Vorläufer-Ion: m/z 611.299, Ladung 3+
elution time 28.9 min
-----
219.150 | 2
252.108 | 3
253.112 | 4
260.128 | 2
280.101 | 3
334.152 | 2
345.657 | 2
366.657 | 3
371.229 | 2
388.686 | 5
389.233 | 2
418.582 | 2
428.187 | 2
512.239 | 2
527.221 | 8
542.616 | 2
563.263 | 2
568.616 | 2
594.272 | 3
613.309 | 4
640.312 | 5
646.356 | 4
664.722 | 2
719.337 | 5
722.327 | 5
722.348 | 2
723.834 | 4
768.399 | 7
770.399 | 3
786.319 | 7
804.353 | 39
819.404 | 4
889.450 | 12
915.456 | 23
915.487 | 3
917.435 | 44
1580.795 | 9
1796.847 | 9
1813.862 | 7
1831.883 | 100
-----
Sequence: NHVVC[+57.0215]HGIPGDWALKE (prob. 75%)
Neutral mass: 1830.875 Da
Assignments: 252.108 b2; 334.152 b3-NH3; 371.229 y3-H2O; 389.233 y3; 527.221 int(PGDWA); 646.356 y5; 722.327 b13^2; 804.353 b7; 915.456 y8; 917.435 b8; 1580.795 y14; 1831.883 parent

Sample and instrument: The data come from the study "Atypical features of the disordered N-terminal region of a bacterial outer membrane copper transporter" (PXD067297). Species sampled: Caulobacter vibrioides NA1000. Proteins were subjected to digestion with trypsin. The data come from timsTOF Pro.